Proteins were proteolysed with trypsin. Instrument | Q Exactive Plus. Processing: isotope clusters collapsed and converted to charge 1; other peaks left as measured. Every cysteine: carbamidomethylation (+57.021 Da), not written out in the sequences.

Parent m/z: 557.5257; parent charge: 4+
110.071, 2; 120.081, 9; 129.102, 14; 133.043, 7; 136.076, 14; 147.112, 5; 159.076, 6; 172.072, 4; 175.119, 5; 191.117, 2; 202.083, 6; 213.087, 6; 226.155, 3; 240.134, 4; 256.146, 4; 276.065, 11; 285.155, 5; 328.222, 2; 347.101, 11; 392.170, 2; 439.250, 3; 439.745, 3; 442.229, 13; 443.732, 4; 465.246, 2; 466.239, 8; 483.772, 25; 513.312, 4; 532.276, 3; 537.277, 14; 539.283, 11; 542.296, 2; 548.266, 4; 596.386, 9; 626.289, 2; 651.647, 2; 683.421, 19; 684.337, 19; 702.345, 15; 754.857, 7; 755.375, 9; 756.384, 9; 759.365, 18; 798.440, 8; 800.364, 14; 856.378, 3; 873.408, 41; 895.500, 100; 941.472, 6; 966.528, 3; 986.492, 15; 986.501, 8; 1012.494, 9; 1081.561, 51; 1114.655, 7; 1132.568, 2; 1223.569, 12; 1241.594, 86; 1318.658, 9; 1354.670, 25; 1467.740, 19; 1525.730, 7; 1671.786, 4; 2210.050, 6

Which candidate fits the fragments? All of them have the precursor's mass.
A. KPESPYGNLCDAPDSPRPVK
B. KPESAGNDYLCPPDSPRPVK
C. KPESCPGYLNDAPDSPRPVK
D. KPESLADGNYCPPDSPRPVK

Choose A, KPESPYGNLCDAPDSPRPVK.

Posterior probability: 99%
Ions assigned: 129.102 (y1-18); 133.043 (imm C(cam)); 136.076 (imm Y); 147.112 (y1); 172.072 (internal GN); 213.087 (internal PD); 226.155 (b2); 276.065 (internal CD); 285.155 (internal GNL); 347.101 (internal CDA); 439.250 (y8-18(2+)); 442.229 (b4); 483.772 (y9(2+)); 532.276 (y10-18(2+)); 539.283 (b5); 596.386 (y5); 683.421 (y6); 684.337 (b6-18); 702.345 (b6); 754.857 (y14-17(2+)); 759.365 (b7); 798.440 (y7); 856.378 (b8-17); 873.408 (b8); 895.500 (y8); 966.528 (y9); 986.492 (b9); 1081.561 (y10); 1223.569 (y11-18); 1241.594 (y11); 1354.670 (y12); 1525.730 (y14); 1671.786 (y15-17)